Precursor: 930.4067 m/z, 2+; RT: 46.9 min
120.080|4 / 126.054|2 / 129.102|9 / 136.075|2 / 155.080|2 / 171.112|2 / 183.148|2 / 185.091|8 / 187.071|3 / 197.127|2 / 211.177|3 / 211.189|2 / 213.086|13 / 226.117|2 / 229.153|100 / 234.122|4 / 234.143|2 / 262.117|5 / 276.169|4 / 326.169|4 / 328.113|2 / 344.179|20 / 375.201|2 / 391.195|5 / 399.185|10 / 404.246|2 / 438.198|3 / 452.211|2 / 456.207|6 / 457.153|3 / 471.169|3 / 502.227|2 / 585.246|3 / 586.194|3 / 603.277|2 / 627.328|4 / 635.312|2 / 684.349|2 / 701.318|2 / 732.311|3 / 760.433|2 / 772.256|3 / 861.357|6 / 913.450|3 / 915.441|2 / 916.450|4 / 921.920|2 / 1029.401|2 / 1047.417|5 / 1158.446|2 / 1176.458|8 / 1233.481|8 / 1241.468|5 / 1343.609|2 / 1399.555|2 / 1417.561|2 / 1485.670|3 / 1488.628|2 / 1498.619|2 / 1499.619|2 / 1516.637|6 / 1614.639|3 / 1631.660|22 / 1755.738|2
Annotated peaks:
* 120.080 = Imm-F
* 155.080 = internal-GP
* 185.091 = internal-PS
* 187.071 = internal-EG
* 213.086 = internal-DP
* 229.153 = y2
* 276.169 = b2
* 326.169 = y3-H2O
* 328.113 = internal-DPD
* 344.179 = y3
* 391.195 = b3
* 399.185 = internal-PSVD
* 456.207 = internal-KDPD
* 457.153 = internal-DPDE
* 471.169 = internal-PDEE
* 603.277 = b5
* 627.328 = y6
* 684.349 = y7
* 732.311 = b6
* 861.357 = b7
* 1029.401 = b9-H2O
* 1047.417 = b9
* 1158.446 = b10-H2O
* 1176.458 = b10
* 1233.481 = b11
* 1399.555 = b13-H2O
* 1417.561 = b13
* 1488.628 = a14
* 1498.619 = b14-H2O
* 1499.619 = b14-NH3
* 1516.637 = b14
* 1614.639 = b15-NH3
* 1631.660 = b15
Call: FKDPDEEGEEGPSVDPL
Chance of being right: 0.90
Modified residues: none | Chemical formula: C80H118N18O33 | Calculated mass: 1858.8109 Da | Precursor mass error: -6.5 ppm | Intensity explained: 75% | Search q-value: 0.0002 | Protein match: Protein phosphatase inhibitor 2-like (LOC116294811, A0A6P8I0D8) | Location: 71-87 | Specificity: one end was not made by the enzyme | Order taken from the database: F1-K2, P4-D5, G8-E9, P12-S13, P16-L17

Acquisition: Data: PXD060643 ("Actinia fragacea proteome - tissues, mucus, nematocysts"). The sample analysed here came from Actinia fragacea. Conditions of this sample: extract: SDT buffer protein extract, trypsin digest. The sample was digested using trypsin. The peptides were measured on Q Exactive HF.